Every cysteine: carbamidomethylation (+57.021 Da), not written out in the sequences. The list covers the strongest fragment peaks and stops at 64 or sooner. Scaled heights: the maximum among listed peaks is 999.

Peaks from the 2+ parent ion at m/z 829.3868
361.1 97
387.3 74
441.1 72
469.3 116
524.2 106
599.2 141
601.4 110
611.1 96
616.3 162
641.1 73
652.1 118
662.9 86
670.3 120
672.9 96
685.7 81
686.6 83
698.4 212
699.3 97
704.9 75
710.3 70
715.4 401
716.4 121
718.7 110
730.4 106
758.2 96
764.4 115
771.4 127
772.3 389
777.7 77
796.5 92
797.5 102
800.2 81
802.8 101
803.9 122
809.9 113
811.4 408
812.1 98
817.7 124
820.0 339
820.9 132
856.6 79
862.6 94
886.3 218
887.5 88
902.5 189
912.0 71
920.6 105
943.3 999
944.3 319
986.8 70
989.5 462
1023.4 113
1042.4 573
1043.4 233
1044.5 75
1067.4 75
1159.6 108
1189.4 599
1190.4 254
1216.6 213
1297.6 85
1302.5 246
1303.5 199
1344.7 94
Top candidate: GQAVLFVGDCSYADR [near certain]
Mods: only the fixed ones
Cleavages seen: 9 of 14
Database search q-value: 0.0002
Source protein: Purple acid phosphatase (KP509_36G026900, A0A8T2QB51)
Protein positions: 201-215
Measured neutral mass: 1656.759 Da
Stretches of unproven order: G1-V4, A13-R15
Assignments: y(3) (361.1); a(5) (441.1); b(5) (469.3); y(4) (524.2); b(6)-NH3 (599.2); y(5) (611.1); b(6) (616.3); b(7)-NH3 (698.4); b(7)-NH3 isotope (699.3); b(7) (715.4); b(7) isotope (716.4); y(6) (771.4); b(8) (772.3); precursor-H2O++ (820.0); y(7) (886.3); y(8) (943.3); y(8) isotope (944.3); y(9) (1042.4); y(9) isotope (1043.4); y(10) (1189.4); y(10) isotope (1190.4); b(12) (1297.6); y(11) (1302.5); y(11) isotope (1303.5)

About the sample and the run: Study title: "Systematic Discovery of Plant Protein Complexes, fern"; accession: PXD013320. This sample is of Ceratopteris richardii origin. Recorded for this sample: run type: fraction series; material: frond extract; extract: native extract, size exclusion chromatography. Digestion: trypsin. Measurements were performed with Orbitrap Fusion as the instrument. The fragment scans are low resolution (about ±0.5 m/z).